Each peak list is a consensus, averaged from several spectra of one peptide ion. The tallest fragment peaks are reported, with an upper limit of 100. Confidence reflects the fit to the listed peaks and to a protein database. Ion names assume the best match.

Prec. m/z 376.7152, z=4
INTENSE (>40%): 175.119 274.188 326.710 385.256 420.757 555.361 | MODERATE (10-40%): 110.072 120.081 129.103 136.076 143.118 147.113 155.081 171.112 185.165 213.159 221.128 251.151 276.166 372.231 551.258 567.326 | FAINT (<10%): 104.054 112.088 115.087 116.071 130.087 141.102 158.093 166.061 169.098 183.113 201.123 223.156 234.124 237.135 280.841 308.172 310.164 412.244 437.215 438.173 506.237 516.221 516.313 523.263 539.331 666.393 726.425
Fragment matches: 175.119 = y1, 274.188 = y2, 516.313 = y4, 372.231 = y6^2, 420.757 = y7^2, 280.841 = y7^3, 251.151 = b2, 308.172 = b3, 437.215 = b4, 551.258 = b5, 158.093 = y1-17, 726.425 = y6-17, 412.244 = y7-17^2, 223.156 = a2, 523.263 = a5, 141.102 = PA-28 internal, 169.098 = PA internal, 438.173 = HGEN internal, 567.326 = PARLE internal, 666.393 = PARLEV internal, 110.072 = imm(H), 112.088 = imm(R-17)
Assignment: LHGENIPARLEVR [99%]
Modified residues: none | Molecular formula: C65H110N22O19 | Share of listed intensity explained: 48% | Protein match: DNA ligase (ligA, P15042) | Residues: 159-171 | Taxon: Escherichia coli

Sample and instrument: The sample is from Escherichia coli. Note that fragmentation was by HCD.